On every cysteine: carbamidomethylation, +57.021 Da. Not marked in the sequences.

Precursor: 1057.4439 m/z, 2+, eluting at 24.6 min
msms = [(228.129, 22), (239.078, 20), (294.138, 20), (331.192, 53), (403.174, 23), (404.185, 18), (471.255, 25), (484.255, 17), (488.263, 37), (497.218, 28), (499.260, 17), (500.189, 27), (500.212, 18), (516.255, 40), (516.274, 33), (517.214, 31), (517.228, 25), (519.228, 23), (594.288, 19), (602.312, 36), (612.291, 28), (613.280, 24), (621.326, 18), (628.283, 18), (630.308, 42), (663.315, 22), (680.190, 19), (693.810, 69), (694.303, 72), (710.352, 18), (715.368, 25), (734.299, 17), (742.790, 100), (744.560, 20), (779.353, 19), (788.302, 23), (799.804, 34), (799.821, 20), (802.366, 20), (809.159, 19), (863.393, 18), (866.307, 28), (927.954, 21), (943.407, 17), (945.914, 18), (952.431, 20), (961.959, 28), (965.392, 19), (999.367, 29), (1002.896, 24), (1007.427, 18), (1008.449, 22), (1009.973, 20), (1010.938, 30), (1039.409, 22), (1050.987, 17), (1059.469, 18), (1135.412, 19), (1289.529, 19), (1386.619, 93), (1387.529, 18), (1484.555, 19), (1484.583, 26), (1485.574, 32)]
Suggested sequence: ISSEVNPPSDETDSSS(ph)APSK
Estimated confidence: 40%
Could also be: ISSEVNPPSDETDSS(ph)SAPSK 10%; ISSEVNPPSDETDS(ph)SSAPSK 5%; ISSEVNPPS(ph)DETDSSSAPSK 5%; something else 40%
Precursor neutral mass: 2112.873 Da
Explained peaks for the first candidate: 742.79: y14 2+; 1386.62: y14-H3PO4; 693.81: y14-H3PO4 2+; 331.19: y3; 630.31: b6; 602.31: a6; 516.27: b5; 1485.57: y14 iso1; 612.29: b6-H2O; 1484.58: y14; 471.26: y5-H3PO4; 613.28: b6-NH3; 1008.45: precursor-H3PO4 2+; 799.82: y15 2+; 1289.53: y13-H3PO4; 1387.53: y13

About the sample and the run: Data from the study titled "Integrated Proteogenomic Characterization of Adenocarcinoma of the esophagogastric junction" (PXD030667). In terms of species, the sample is from Homo sapiens. The protease here was trypsin. Acquired on autoflex.